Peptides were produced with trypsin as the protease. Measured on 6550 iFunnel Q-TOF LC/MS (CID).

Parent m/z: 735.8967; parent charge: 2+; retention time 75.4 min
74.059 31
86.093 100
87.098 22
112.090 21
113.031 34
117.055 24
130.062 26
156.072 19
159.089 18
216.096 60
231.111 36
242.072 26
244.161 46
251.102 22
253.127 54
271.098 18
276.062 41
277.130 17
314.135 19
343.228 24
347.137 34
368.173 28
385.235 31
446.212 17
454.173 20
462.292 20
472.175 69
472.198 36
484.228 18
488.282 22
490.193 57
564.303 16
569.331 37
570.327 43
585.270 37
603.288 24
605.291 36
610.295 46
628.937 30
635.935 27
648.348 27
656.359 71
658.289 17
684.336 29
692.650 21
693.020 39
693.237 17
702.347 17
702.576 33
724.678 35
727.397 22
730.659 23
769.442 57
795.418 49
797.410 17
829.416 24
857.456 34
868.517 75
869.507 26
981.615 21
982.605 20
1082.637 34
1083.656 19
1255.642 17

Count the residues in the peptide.
14 residues.

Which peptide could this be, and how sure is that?
DCGLTIVLSPEVPK 0.99

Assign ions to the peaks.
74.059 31 imm T
86.093 100 none
87.098 22 none
112.090 21 none
113.031 34 none
117.055 24 none
130.062 26 none
156.072 19 none
159.089 18 none
216.096 60 none
231.111 36 none
242.072 26 none
244.161 46 y2
251.102 22 none
253.127 54 none
271.098 18 none
276.062 41 b3
277.130 17 none
314.135 19 internal SPE
343.228 24 y3
347.137 34 none
368.173 28 none
385.235 31 none
446.212 17 none
454.173 20 none
462.292 20 none
472.175 69 none
472.198 36 none
484.228 18 none
488.282 22 none
490.193 57 b5
564.303 16 none
569.331 37 y5
570.327 43 none
585.270 37 b6-H2O
603.288 24 b6
605.291 36 none
610.295 46 none
628.937 30 none
635.935 27 none
648.348 27 none
656.359 71 y6
658.289 17 none
684.336 29 b7-H2O
692.650 21 none
693.020 39 none
693.237 17 none
702.347 17 b7
702.576 33 none
724.678 35 none
727.397 22 precursor-NH3^2+
730.659 23 none
769.442 57 y7
795.418 49 none
797.410 17 b8-H2O
829.416 24 none
857.456 34 none
868.517 75 y8
869.507 26 none
981.615 21 y9
982.605 20 none
1082.637 34 y10
1083.656 19 none
1255.642 17 none

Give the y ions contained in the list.
y2, y3, y5, y6, y7, y8, y9 and y10.

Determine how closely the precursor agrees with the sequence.
The theoretical m/z is 735.8973, which gives an error of -0.8 ppm.

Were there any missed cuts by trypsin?
No missed sites.